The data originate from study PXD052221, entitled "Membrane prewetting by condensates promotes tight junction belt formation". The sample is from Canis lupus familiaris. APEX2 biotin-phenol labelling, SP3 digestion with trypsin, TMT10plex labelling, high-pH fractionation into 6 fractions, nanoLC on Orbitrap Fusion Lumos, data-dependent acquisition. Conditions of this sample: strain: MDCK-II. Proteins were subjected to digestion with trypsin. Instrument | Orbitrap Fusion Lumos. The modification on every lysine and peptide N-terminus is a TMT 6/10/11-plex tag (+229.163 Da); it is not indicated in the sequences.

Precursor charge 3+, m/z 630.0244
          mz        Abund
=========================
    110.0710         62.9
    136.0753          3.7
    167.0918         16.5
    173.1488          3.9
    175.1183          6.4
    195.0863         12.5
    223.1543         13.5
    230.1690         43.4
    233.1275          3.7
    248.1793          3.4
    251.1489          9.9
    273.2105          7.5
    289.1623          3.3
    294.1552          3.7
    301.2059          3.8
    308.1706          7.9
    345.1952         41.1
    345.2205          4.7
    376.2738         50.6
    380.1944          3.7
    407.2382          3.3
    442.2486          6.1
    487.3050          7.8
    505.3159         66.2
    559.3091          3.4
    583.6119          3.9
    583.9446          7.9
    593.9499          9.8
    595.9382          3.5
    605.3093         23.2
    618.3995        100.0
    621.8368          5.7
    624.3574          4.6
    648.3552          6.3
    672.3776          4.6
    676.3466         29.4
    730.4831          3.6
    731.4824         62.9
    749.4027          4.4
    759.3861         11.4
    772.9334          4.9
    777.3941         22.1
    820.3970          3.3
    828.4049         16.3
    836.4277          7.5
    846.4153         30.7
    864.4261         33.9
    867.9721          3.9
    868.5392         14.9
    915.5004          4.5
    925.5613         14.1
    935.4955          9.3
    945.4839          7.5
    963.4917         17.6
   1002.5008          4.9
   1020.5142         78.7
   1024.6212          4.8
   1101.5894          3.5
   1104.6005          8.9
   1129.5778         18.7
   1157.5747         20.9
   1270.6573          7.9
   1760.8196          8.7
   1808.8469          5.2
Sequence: DPYATSVGHLIEK 0.99
Modifications: only the fixed ones
Elemental formula: C80[13C]8H140N18[15N]2O25
Theoretical neutral mass: 1887.0508 Da
Precursor error: +0.3 ppm
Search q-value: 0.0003
Protein: Target of myb1 like 1 membrane trafficking protein (TOM1L1, A0A8C0N8A7)
Location: 9-21
Taxon: Canis lupus
Neutral mass: 1887.051 Da
Stretches of unproven order: none
Assignments: {"376.2738": "y1", "505.3159": "y2", "618.3995": "y3", "731.4824": "y4", "868.5392": "y5", "925.5613": "y6", "1024.6212": "y7", "345.1952": "b1", "442.2486": "b2", "605.3093": "b3", "676.3466": "b4", "777.3941": "b5", "864.4261": "b6", "963.4917": "b7", "1020.5142": "b8", "1157.5747": "b9", "1270.6573": "b10", "487.3050": "y2-H2O", "759.3861": "b5-H2O", "846.4153": "b6-H2O", "945.4839": "b7-H2O", "1002.5008": "b8-H2O", "648.3552": "a4", "749.4027": "a5", "836.4277": "a6", "935.4955": "a7", "1129.5778": "a9", "167.0918": "internal GH-CO", "195.0863": "internal GH", "223.1543": "internal HL-CO", "251.1489": "internal HL", "294.1552": "internal VGH", "308.1706": "internal GHL", "407.2382": "internal VGHL", "110.0710": "Imm-H", "136.0753": "Imm-Y", "230.1690": "tag ion"}